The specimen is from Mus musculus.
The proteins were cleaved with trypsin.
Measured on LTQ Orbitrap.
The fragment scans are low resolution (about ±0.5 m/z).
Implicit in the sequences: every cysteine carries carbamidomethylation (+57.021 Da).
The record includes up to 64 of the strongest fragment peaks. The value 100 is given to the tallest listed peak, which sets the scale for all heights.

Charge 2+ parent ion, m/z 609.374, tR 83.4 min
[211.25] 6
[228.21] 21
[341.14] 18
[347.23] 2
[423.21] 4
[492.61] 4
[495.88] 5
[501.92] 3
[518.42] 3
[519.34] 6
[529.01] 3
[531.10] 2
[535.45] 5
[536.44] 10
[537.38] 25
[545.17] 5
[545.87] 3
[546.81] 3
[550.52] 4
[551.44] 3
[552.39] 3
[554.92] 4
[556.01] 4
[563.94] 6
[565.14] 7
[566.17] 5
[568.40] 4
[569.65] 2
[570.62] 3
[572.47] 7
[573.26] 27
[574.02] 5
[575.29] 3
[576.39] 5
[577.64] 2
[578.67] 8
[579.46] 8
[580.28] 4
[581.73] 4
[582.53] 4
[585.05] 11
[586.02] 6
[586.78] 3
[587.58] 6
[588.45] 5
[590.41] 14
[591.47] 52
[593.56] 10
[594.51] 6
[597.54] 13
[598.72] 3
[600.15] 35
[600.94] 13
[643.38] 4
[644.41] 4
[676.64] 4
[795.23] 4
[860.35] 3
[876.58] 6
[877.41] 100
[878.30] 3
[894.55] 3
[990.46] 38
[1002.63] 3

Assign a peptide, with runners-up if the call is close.
VQIPIMLVGNK[Label:13C(6)] (99%)

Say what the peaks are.
y4 423.21
y5 536.44
y8 877.41
y9 990.46
b2 228.21
b3 341.14
b8 894.55
y5-NH3 519.34
b8-H2O 876.58
prec-H2O++ 600.15
y8 iso1 878.30

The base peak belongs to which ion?
m/z 877.41 corresponds to y8, i.e. the last 8 residues (PIMLVGNK), charge 1+.

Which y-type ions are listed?
y4, y5, y8 and y9.

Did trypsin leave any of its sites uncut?
The peptide contains none.

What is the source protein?
GTP-binding protein Rheb (Rheb, Q921J2), residues 110 to 120.